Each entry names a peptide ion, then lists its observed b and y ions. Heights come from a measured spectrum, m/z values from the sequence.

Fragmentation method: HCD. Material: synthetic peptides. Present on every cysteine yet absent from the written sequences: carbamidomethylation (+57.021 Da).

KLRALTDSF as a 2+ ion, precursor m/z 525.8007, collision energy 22
    166.086	321 "y1"
    242.186	30 "b2"
    253.118	465 "y2"
    368.145	53 "y3"
    398.287	43 "b3"
    399.745	656 "b7(2+)"
    443.261	1000 "b8(2+)"
    469.193	58 "y4"
    582.409	179 "b5"
    653.314	35 "y6"
    683.456	87 "b6"
    798.483	492 "b7"
    809.415	114 "y7"
    885.515	283 "b8"
    922.499	226 "y8"

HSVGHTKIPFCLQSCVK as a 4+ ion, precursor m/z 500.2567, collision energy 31
    147.113	223 "y1"
    225.098	160 "b2"
    246.181	133 "y2"
    259.627	119 "b5(2+)"
    310.151	35 "b6(2+)"
    319.847	135 "b9(3+)"
    367.697	58 "y6(2+)"
    368.870	225 "b10(3+)"
    381.188	100 "b4"
    406.212	134 "y3"
    422.213	259 "b11(3+)"
    430.741	201 "b8(2+)"
    459.908	40 "b12(3+)"
    479.267	104 "b9(2+)"
    493.244	1000 "y4"
    518.247	44 "b5"
    552.801	246 "b10(2+)"
    621.302	912 "y5"
    632.816	395 "b11(2+)"
    689.358	44 "b12(2+)"
    690.362	37 "y11(2+)"
    734.387	670 "y6"
    747.390	55 "b7"
    860.474	58 "b8"
    894.417	232 "y7"

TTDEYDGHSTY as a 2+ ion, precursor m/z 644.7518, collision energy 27
    182.081	158 "y1"
    203.103	565 "b2"
    283.129	72 "y2"
    318.130	167 "b3"
    370.161	12 "y3"
    421.669	17 "y7(2+)"
    447.172	114 "b4"
    503.691	16 "b9(2+)"
    507.220	78 "y4"
    554.215	19 "b10(2+)"
    564.241	172 "y5"
    594.228	43 "y10(2+)"
    610.235	18 "b5"
    679.268	299 "y6"
    725.262	21 "b6"
    842.332	452 "y7"
    919.343	36 "b8"
    971.374	283 "y8"
    1006.375	61 "b9"
    1086.401	1000 "y9"
    1107.422	52 "b10"
    1187.449	95 "y10"

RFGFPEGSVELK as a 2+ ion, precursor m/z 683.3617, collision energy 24
    147.113	356 "y1"
    260.197	841 "y2"
    304.177	10 "b2"
    389.239	131 "y3"
    439.711	48 "b8(2+)"
    488.308	31 "y4"
    489.246	45 "b9(2+)"
    508.267	151 "b4"
    553.767	222 "b10(2+)"
    575.340	23 "y5"
    610.309	117 "b11(2+)"
    632.361	145 "y6"
    734.362	156 "b6"
    791.383	36 "b7"
    858.457	103 "y8"
    878.416	100 "b8"
    977.484	217 "b9"
    1062.547	11 "y10"
    1106.526	1000 "b10"
    1209.615	54 "y11"
    1219.611	350 "b11"

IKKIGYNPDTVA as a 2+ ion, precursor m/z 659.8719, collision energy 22
    189.123	70 "y2"
    242.186	97 "b2"
    290.171	61 "y3"
    370.281	31 "b3"
    483.365	62 "b4"
    502.251	148 "y5"
    515.290	76 "b9(2+)"
    540.387	16 "b5"
    565.814	271 "b10(2+)"
    603.330	52 "y11(2+)"
    615.348	1000 "b11(2+)"
    616.294	60 "y6"
    703.450	75 "b6"
    817.493	126 "b7"
    836.378	26 "y8"
    949.463	37 "y9"
    1029.573	80 "b9"
    1077.557	93 "y10"
    1130.620	51 "b10"